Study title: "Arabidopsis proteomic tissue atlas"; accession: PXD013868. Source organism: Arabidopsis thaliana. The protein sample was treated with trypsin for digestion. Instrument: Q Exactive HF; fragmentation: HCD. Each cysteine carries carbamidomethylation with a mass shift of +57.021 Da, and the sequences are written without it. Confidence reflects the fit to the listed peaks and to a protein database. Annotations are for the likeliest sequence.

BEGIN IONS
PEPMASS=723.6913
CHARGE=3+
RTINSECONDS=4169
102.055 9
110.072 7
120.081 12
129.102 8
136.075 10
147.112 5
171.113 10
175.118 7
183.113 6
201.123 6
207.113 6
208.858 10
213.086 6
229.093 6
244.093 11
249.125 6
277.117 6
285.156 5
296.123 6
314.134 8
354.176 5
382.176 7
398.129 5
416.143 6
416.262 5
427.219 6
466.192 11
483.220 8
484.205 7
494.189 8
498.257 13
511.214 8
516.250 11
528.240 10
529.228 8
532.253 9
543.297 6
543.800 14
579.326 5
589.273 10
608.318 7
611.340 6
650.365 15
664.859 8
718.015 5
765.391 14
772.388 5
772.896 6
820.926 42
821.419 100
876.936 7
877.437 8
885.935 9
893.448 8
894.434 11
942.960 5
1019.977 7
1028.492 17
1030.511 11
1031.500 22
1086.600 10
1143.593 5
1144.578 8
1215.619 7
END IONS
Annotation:
102.055,Imm-E
110.072,Imm-H
136.075,Imm-Y
171.113,b(2)
175.118,y(1)
229.093,NN internal
244.093,NE internal
285.156,b(3)
296.123,EPS-H2O internal
314.134,EPS internal
382.176,b(4)-NH3
416.262,y(4)
427.219,PSEL internal
498.257,PSELA internal
511.214,b(5)-NH3
516.250,y(9)++
528.240,b(5)
579.326,y(5)
608.318,y(11)++
611.340,PSELAI internal
650.365,y(6)
664.859,y(12)++
718.015,prec-NH3+++
765.391,y(7)
772.896,y(14)++
821.419,y(15)++
876.936,y(16)-H2O++
877.437,y(16)-NH3++
885.935,y(16)++
894.434,y(8)
942.960,y(17)++
1019.977,y(19)-NH3++
1028.492,y(19)++
1031.500,y(9)
1144.578,y(10)
1215.619,y(11)
Likeliest peptide: IGNNEPSELAIHEN[+0.9840]AYGLAR (confidence 0.99)
Modifications: deamidation on N14
Bond coverage: 16 of 19
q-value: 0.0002
Observed mass: 2168.052 Da